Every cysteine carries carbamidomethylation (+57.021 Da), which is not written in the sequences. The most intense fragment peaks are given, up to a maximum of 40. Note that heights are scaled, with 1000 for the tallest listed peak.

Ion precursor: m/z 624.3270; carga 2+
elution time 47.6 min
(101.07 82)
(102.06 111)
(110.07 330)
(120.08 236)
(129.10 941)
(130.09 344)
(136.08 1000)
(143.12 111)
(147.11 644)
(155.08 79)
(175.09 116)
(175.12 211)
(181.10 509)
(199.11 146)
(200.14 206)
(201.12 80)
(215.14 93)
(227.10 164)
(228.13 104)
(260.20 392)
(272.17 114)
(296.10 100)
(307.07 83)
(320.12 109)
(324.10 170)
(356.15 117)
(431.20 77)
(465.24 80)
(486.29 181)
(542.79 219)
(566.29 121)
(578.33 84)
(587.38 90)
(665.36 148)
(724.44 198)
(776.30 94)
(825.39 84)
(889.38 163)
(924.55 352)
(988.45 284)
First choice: YCSLHDLVIK (99%)
Mods: only the fixed ones
Theoretical neutral mass: 1246.6380 Da
Matched intensity: 63%
Backbone bonds with an ion: 8 of 9
From protein: Proteasome activator complex subunit 3 (100118024, A0A7M7H2R9)
Taxon: Nasonia vitripennis
Precursor neutral mass: 1246.639 Da
Residues whose order the peaks leave open: S3-L4
Interpreted peaks: immonium H (110.07) | y1-H2O (129.10) | y1-NH3 (130.09) | immonium Y (136.08) | y1 (147.11) | internal SL (201.12) | y2 (260.20) | a2 (296.10) | b2 (324.10) | internal HDLV (465.24) | y9++ (542.79) | y5 (587.38) | y6 (724.44) | b6 (776.30) | b7 (889.38) | y8 (924.55) | b8 (988.45)

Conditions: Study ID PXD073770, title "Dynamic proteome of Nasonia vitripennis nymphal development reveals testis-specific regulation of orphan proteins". Sampled organism(s): Nasonia vitripennis. Digestion of the proteins employed trypsin. Spectrometer: Q Exactive HF.